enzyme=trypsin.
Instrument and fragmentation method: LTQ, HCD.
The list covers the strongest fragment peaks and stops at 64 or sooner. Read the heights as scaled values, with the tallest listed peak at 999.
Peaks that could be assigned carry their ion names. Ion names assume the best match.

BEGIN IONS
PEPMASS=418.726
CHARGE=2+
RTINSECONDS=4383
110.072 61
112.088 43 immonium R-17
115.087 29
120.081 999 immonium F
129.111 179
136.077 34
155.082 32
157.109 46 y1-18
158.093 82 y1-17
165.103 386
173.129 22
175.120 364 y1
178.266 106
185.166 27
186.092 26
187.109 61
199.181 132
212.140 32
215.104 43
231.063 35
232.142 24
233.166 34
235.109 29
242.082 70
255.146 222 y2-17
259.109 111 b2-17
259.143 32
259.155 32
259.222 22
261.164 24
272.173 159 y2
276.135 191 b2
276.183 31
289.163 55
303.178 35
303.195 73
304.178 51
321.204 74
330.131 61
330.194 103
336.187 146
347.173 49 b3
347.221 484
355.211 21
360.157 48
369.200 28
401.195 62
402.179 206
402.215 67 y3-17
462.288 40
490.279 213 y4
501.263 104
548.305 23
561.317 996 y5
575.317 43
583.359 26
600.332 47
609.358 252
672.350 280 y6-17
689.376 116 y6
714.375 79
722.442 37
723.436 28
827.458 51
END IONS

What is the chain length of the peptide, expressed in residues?
Peptide length = 7 residues.

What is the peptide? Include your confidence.
1. FQAAFPR [confident, 98%]

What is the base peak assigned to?
The peak at m/z 120.081 is assigned to immonium F, which represents the immonium ion of phenylalanine.

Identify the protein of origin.
Ribose 1,5-bisphosphate phosphokinase PhnN (phnN, B3PXI8), residues 118 to 124.

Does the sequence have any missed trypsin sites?
No missed sites.